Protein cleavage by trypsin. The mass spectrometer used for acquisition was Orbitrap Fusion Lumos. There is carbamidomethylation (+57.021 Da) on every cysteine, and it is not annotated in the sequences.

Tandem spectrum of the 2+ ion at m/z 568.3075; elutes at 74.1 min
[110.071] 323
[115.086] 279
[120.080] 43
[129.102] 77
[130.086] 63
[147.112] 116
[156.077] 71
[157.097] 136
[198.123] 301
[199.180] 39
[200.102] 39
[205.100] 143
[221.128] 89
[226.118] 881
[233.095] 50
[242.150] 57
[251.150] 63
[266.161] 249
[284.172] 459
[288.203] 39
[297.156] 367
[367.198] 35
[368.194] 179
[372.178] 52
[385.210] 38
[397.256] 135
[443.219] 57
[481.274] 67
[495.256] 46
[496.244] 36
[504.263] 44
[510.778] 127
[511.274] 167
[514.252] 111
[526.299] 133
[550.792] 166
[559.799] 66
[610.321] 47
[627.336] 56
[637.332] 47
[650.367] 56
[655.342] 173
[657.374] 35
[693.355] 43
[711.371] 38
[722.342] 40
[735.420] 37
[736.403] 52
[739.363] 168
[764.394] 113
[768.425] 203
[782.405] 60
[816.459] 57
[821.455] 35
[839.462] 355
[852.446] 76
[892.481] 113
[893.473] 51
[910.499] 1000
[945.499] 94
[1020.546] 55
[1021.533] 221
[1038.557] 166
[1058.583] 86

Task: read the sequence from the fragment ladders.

Charge 2+ and m/z 568.3075 put the neutral mass of the precursor at 1134.600 Da.

The y series goes from the C-terminus, and its starting value is water plus a proton (19.018):
y1 147.112: +128.094 = K
y2 284.172: +137.060 = H
y3 397.256: +113.084 = L/I
y4 526.299: +129.043 = E
y5 655.342: +129.043 = E
y6 768.425: +113.083 = L/I
y7 839.462: +71.037 = A
y8 910.499: +71.037 = A
y9 1038.557: +128.058 = Q
Going from the last y ion to the whole peptide (MH+): 97.05 = P

b series from the N-terminal end, starting value H+ (1.007):
b2 226.118: +225.111 = a gap that could be P + Q
b3 297.156: +71.038 = A
b4 368.194: +71.038 = A
b5 481.274: +113.080 = L/I
b6 610.321: +129.047 = E
b7 739.363: +129.042 = E
b8 852.446: +113.083 = L/I
End of the b ladder to MH+ - H2O: 265.15 = a gap that could be H + K

Calculated mass 1134.603 Da; matched peptide PQAALEEIHK. The masses do not tell L from I, so that choice is not read from the ladders.

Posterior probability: 0.99
Interpreted peaks:
* 910.499 = y8
* 226.118 = b2
* 284.172 = y2
* 297.156 = b3
* 839.462 = y7
* 110.071 = H immonium
* 198.123 = a2
* 266.161 = y2-18
* 1021.533 = y9-17
* 768.425 = y6
* 368.194 = b4
* 655.342 = y5
* 739.363 = b7
* 511.274 = y9-17^2
* 1038.557 = y9
* 397.256 = y3
* 526.299 = y4
* 510.778 = y9-18^2
* 147.112 = y1
* 892.481 = y8-18
* 129.102 = y1-18
* 852.446 = b8
* 481.274 = b5
* 559.799 = parent-17^2
* 251.150 = internal-IH
* 130.086 = y1-17
* 1020.546 = y9-18
* 372.178 = internal-LEE
* 893.473 = y8-17
* 637.332 = y5-18
* 610.321 = b6
* 495.256 = b9^2
* 722.342 = b7-17
* 200.102 = internal-QA
* 711.371 = a7
* 385.210 = internal-AALE
* 821.455 = y7-18